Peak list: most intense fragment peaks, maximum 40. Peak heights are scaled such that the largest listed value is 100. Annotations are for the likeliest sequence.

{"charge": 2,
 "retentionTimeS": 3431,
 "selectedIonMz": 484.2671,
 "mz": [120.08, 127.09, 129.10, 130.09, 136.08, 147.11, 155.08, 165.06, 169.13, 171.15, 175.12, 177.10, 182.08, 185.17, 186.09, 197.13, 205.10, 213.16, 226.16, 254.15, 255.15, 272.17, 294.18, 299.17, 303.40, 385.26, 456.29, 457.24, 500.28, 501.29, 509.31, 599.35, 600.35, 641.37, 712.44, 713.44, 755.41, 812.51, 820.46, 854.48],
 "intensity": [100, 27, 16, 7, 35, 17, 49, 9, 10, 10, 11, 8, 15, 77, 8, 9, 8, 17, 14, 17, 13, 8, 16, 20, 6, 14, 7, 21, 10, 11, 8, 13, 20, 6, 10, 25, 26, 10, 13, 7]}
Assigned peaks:
y1 +K: 147.11
y8: 820.46
b2 +FG: 205.10
y1-H2O: 129.10
y1-NH3: 130.09
a2: 177.10
internal GGA: 186.09
immonium F: 120.08
Possible identities:
* FGGAEVFIK [fair]
Neutral mass: 966.520 Da

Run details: Digestion protease: trypsin. Ion dissociation was performed by HCD.